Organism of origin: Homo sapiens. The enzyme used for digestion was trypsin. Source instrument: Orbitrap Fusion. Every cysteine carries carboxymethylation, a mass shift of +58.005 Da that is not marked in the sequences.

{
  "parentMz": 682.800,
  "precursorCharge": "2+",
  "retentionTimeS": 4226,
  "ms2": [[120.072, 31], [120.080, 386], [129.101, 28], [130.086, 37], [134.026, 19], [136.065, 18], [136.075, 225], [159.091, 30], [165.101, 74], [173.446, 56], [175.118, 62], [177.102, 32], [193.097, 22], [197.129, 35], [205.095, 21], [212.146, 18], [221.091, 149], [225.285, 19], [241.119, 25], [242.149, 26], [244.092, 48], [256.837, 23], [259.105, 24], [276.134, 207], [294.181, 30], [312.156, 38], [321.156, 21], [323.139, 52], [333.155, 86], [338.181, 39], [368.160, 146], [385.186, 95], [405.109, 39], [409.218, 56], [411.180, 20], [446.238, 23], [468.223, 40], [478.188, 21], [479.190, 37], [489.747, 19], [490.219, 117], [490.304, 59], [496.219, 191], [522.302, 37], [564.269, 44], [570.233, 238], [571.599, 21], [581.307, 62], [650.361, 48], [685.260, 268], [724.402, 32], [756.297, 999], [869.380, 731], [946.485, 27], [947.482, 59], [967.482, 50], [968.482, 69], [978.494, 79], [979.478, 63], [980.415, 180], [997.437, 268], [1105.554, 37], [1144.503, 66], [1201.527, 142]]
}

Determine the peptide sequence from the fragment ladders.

For precursor m/z 682.800 and charge 2+: neutral mass 1363.585 Da.

For the y series, read from the C-terminus and start from water plus a proton (19.018):
y1 175.118: +156.100 = R
y2 338.181: +163.063 = Y
y3 409.218: +71.037 = A
y4 570.233: +161.015 = C(+58.01)
y5 685.260: +115.027 = D
y6 756.297: +71.037 = A
y7 869.380: +113.083 = L/I
y8 997.437: +128.057 = Q
y9 1144.503: +147.066 = F
y10 1201.527: +57.024 = G
Delta mass, final y ion to intact peptide (MH+): 163.07 = Y

b-ion ladder, read starting at the N-terminus, from a single proton (1.007):
b2 221.091: +220.084 = maybe G + Y; order not shown
b3 368.160: +147.069 = F
b4 496.219: +128.059 = Q

Matched to YGFQIADCAYR, 1363.587 Da calc. These steps cannot tell L from I.

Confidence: 99%
Explained peaks:
756.30: y6
869.38: y7
120.08: F immonium
685.26: y5
997.44: y8
570.23: y4
136.08: Y immonium
276.13: internal FQ
496.22: b4
980.42: y8-NH3
221.09: b2
368.16: b3
1201.53: y10
490.22: y8-H2O^2
333.16: internal GFQ
1144.50: y9
175.12: y1
409.22: y3
468.22: a4
338.18: y2
479.19: b4-NH3
177.10: internal GF-CO
242.15: internal QI
446.24: internal GFQI
193.10: a2
205.10: internal GF
321.16: y2-NH3